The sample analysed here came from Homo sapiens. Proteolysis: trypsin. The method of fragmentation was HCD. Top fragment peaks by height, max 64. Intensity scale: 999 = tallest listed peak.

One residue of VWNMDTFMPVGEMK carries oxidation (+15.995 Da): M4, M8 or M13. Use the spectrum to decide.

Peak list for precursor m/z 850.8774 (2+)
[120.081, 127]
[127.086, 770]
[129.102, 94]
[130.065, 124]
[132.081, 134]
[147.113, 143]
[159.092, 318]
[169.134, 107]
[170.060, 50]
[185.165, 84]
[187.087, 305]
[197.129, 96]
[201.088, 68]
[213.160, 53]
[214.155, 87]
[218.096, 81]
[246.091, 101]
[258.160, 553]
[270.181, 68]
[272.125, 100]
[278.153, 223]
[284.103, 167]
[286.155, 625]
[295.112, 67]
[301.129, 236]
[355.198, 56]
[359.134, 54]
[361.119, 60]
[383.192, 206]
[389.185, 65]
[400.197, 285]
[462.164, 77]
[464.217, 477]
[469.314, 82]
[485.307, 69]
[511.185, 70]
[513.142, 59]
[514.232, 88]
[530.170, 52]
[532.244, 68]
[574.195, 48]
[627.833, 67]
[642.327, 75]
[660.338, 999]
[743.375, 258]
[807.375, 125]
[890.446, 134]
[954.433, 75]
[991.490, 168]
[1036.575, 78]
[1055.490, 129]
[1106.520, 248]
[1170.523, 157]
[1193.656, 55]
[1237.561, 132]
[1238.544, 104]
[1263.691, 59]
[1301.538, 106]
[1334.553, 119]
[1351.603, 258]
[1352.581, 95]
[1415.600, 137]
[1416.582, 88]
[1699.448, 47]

site: M8 | peptide: VWNMDTFM[Oxidation]PVGEMK. Checked against y7 at 807.375, y9 at 1055.490 and y10 at 1170.523: M8 fits, no fit for M4. Take y2 at 278.153, y4 at 464.217 and y6 at 660.338: this evidence fits M8 and not M13.

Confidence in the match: confident, 99%
Fragment ions: y6 = 660.34, b2 = 286.16, a2 = 258.16, y4 = 464.22, imm. W = 159.09, b3 = 400.20, y7-CH4SO = 743.38, y12-CH4SO = 1351.60, y10-CH4SO = 1106.52, WN internal = 301.13, y2 = 278.15, PVGE internal = 383.19, y9-CH4SO = 991.49, y10 = 1170.52, y1 = 147.11, y12 = 1415.60, y8-CH4SO = 890.45, y11-CH4SO = 1237.56, y9 = 1055.49, imm. F = 120.08, y7 = 807.38, PV-CO internal = 169.13, NM internal = 246.09, PV internal = 197.13, y1-H2O = 129.10, PVGEM internal = 514.23, NM-CO internal = 218.10, NMDT internal = 462.16, y8 = 954.43, y6-H2O = 642.33, DTFM[Oxidation] internal = 511.19, FM[Oxidation] internal = 295.11, y3-H2O = 389.19, NMD internal = 361.12